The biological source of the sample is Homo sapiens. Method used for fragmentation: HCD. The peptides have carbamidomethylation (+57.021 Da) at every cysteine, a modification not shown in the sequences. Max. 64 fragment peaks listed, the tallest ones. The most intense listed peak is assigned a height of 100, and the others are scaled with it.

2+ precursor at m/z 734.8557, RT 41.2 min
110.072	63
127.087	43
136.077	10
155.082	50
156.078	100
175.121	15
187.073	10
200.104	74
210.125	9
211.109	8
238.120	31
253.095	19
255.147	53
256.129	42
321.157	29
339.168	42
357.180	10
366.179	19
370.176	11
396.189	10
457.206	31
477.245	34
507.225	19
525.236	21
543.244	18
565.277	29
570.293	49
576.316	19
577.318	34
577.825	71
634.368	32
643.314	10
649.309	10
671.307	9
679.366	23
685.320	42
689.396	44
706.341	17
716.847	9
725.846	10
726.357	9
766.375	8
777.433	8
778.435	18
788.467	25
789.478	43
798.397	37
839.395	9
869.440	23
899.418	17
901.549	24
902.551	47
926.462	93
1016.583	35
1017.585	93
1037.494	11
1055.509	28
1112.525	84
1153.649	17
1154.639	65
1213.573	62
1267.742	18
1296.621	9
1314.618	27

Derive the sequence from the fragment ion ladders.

The precursor m/z of 734.8557 at charge 2+ translates to a neutral mass of 1467.697 Da.

With water plus a proton (19.018) as the starting point, the y ladder from the C-terminus reads:
y1 156.078: +137.060 = H
y2 255.147: +99.069 = V
y3 370.176: +115.029 = D
y4 457.206: +87.030 = S
y5 570.293: +113.087 = L/I
y6 685.320: +115.027 = D
y7 798.397: +113.077 = L/I
y8 869.440: +71.043 = A
y9 926.462: +57.022 = G
y10 1055.509: +129.047 = E
y11 1112.525: +57.016 = G
y12 1213.573: +101.048 = T
y13 1314.618: +101.045 = T
Final y -> MH+: 154.09 = a gap that fits G + P (order open)

Start at 1.007 (a proton) and follow the b series from the N-terminus:
b2 155.082: +154.075 = a gap that fits G + P (order open)
b3 256.129: +101.047 = T
b4 357.180: +101.051 = T
b 543.244: +186.064 = a gap that fits W, or A + D, or E + G (order open)
b 671.307: +128.063 = a gap that fits Q, or A + G (order open)
b 899.418: +228.111 = a gap that fits D + L/I, or E + V, or M + P (order open)

Together the steps give [154.075]TTGEGALDLSDVH, with each open stretch written as its mass. Each L may be isoleucine.

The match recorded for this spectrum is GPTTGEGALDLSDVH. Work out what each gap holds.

GP weighs 154.074, for the gap of 154.075.
Peptide mass: 1467.684 Da (calculated).

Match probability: 0.99
What each peak is: 110.072 imm. H | 127.087 a2 | 155.082 b2 | 156.078 y1 | 187.073 internal GE | 238.120 b3-H2O | 255.147 y2 | 256.129 b3 | 339.168 b4-H2O | 357.180 b4 | 370.176 y3 | 396.189 b5-H2O | 457.206 y4 | 525.236 b6-H2O | 543.244 b6 | 570.293 y5 | 671.307 b8 | 685.320 y6 | 706.341 y14++ | 725.846 prec-H2O++ | 766.375 b9-H2O | 798.397 y7 | 869.440 y8 | 899.418 b10 | 926.462 y9 | 1037.494 y10-H2O | 1055.509 y10 | 1112.525 y11 | 1213.573 y12 | 1296.621 y13-H2O | 1314.618 y13